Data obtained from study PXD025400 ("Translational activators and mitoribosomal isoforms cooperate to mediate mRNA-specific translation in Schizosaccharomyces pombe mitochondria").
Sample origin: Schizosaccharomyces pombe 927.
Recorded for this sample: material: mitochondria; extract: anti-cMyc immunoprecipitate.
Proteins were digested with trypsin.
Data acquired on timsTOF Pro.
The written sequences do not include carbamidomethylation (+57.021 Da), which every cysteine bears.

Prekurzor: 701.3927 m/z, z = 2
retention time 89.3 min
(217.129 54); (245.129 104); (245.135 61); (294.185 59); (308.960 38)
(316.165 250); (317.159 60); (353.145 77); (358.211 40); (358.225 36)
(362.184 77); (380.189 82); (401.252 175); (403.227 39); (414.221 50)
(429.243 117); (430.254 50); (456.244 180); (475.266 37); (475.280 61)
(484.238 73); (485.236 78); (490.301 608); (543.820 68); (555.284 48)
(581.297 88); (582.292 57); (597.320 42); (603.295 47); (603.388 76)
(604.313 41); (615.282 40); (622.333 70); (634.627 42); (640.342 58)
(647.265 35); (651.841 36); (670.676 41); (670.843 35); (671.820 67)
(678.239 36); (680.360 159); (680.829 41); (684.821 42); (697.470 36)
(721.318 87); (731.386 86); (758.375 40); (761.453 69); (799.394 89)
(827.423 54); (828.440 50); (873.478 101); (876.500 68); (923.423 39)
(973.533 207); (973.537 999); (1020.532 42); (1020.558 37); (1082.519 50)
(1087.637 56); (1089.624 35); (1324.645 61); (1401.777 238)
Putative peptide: APFIPDSALPVFK (prob. 0.99)
Theoretical neutral mass: 1400.7704 Da
Precursor error: +0.3 ppm
Explained intensity: 49%
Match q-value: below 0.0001
Neutral mass: 1400.771 Da
Fragment assignments:
(217.129 54) ?; (245.129 104) ?; (245.135 61) ?; (294.185 59) y2; (308.960 38) ?
(316.165 250) b3; (317.159 60) ?; (353.145 77) ?; (358.211 40) int(PFI); (358.225 36) ?
(362.184 77) ?; (380.189 82) ?; (401.252 175) a4; (403.227 39) ?; (414.221 50) ?
(429.243 117) b4; (430.254 50) ?; (456.244 180) ?; (475.266 37) ?; (475.280 61) ?
(484.238 73) int(PDSAL); (485.236 78) ?; (490.301 608) y4; (543.820 68) y10(2+); (555.284 48) ?
(581.297 88) ?; (582.292 57) ?; (597.320 42) ?; (603.295 47) ?; (603.388 76) y5
(604.313 41) ?; (615.282 40) ?; (622.333 70) ?; (634.627 42) ?; (640.342 58) ?
(647.265 35) ?; (651.841 36) ?; (670.676 41) ?; (670.843 35) ?; (671.820 67) ?
(678.239 36) ?; (680.360 159) ?; (680.829 41) ?; (684.821 42) ?; (697.470 36) ?
(721.318 87) ?; (731.386 86) ?; (758.375 40) ?; (761.453 69) y7; (799.394 89) b8
(827.423 54) ?; (828.440 50) ?; (873.478 101) ?; (876.500 68) y8; (923.423 39) ?
(973.533 207) ?; (973.537 999) y9; (1020.532 42) ?; (1020.558 37) ?; (1082.519 50) ?
(1087.637 56) ?; (1089.624 35) ?; (1324.645 61) ?; (1401.777 238) precursor